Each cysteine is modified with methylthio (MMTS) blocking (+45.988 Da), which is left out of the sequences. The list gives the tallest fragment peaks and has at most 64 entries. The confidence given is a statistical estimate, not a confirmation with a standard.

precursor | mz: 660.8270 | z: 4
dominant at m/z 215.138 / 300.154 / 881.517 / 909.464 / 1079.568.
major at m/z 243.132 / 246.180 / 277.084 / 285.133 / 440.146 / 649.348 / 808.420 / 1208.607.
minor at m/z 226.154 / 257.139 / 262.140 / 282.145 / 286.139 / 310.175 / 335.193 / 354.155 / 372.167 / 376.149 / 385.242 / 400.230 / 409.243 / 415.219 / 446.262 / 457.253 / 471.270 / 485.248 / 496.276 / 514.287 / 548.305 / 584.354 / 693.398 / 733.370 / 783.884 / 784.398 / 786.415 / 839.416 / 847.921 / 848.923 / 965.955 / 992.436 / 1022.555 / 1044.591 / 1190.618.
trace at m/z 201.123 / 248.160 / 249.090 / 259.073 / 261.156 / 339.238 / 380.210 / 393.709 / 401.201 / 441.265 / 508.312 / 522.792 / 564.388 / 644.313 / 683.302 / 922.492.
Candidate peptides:
* ISFHPKPLKGDWNGAGCHTNVSTK	0.90
Mods: only the fixed ones | Theoretical neutral mass: 2639.2737 Da | Explained intensity: 16% | Backbone bonds with an ion: 9 of 23 | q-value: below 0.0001 | Taxon: Saccharomyces cerevisiae | Order not shown by the fragments: I1-S2, F3-H4, P5-K6, P7-A15, G16-C17, N20-V21, T23-K24
What each peak is: 248.160 y2; 335.193 y3; 548.305 y5; 649.348 y6; 786.415 y7; 393.709 y7^2+; 992.436 y9; 965.955 y18^2+; 644.313 y18^3+; 201.123 b2; 485.248 b4; 243.132 b4^2+; 457.253 a4
Another precursor seems to contribute: IEGLTDNAVVYK, charge 2, m/z 661.35; its peaks: 300.154 b3; 310.175 y2; 409.243 y3; 508.312 y4; 514.287 b5; 693.398 y6; 808.420 y7; 909.464 y8; 1022.555 y9; 1079.568 y10

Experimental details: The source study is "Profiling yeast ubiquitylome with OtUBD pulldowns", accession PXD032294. The sample was sourced from Saccharomyces cerevisiae. Recorded for this sample: material: whole cell lysate, affinity pulldown eluate; medium: YPD; time: mid-exponential phase. Protease for the digest: trypsin. The peptides were measured on Q Exactive.